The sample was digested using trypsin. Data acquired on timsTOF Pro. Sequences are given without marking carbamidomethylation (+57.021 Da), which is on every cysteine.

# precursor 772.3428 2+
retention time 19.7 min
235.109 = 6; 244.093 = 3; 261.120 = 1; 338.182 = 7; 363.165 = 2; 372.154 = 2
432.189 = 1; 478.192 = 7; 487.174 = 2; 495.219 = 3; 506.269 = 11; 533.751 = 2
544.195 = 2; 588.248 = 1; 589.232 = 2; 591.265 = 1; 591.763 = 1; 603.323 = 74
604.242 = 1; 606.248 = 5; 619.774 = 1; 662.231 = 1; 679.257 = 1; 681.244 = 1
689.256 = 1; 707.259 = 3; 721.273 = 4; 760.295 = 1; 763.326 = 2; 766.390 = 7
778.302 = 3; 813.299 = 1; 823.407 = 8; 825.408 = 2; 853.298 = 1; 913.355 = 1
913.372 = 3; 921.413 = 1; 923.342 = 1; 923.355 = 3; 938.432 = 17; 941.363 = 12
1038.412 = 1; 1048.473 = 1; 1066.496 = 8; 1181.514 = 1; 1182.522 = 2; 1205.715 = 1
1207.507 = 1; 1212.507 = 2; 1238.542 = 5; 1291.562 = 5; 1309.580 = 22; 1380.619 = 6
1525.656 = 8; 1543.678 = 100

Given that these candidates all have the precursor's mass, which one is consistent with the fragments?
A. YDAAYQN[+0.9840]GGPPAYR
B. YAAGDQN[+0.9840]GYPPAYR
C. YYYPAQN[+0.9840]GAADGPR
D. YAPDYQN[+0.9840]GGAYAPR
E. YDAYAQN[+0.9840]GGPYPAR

B
How many b and y ions match? 6 for A, 22 for B, 1 for C, 6 for D and 5 for E.

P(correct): 99%
Annotation:
- 235.109: b_2
- 244.093: int. DQ
- 338.182: y_2
- 363.165: b_4
- 478.192: b_5
- 506.269: y_4
- 533.751: y_9^2
- 588.248: b_6-18
- 589.232: b_6-17
- 591.265: y_10^2
- 591.763: y_10^2+i
- 603.323: y_5
- 606.248: b_6
- 619.774: y_11^2
- 721.273: b_7
- 760.295: b_8-18
- 766.390: y_6
- 778.302: b_8
- 823.407: y_7
- 913.372: a_9
- 921.413: y_8-17
- 923.355: b_9-18
- 938.432: y_8
- 941.363: b_9
- 1038.412: b_10
- 1066.496: y_9
- 1181.514: y_10
- 1182.522: y_10+i
- 1238.542: y_11
- 1291.562: y_12-18
- 1309.580: y_12
- 1380.619: y_13
- 1543.678: precursor